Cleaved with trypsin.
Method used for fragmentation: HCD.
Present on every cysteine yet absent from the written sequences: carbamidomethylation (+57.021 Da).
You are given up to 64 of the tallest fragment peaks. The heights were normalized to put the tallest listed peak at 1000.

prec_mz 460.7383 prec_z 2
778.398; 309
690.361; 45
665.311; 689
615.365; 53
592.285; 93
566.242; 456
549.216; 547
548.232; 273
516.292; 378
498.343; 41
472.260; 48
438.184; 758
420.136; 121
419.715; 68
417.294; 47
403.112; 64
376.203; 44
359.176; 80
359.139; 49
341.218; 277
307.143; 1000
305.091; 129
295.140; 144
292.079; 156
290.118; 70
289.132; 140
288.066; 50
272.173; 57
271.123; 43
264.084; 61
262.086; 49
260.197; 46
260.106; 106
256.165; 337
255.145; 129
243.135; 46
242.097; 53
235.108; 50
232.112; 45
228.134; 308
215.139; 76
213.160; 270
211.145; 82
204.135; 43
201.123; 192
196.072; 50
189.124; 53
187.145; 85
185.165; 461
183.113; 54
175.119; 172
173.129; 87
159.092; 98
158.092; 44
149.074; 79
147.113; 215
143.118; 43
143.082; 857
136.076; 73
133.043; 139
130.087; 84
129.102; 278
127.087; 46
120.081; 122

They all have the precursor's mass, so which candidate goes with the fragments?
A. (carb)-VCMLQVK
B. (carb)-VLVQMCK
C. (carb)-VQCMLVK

B = (carb)-VLVQMCK.

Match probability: 99%
What each peak is:
129.102 y1-H2O
130.087 y1-NH3
133.043 immonium C(cam)
143.082 b1
147.113 y1
185.165 int(LV-CO)
213.160 int(LV)
228.134 int(VQ)
232.112 int(QM-CO)
256.165 b2
260.106 int(QM)
264.084 int(MC-CO)
289.132 y2-H2O
290.118 y2-NH3
292.079 int(MC)
307.143 y2
341.218 int(LVQ)
359.176 int(VQM)
420.136 int(QMC)
438.184 y3
472.260 int(LVQM)
548.232 y4-H2O
549.216 y4-NH3
566.242 y4
665.311 y5
778.398 y6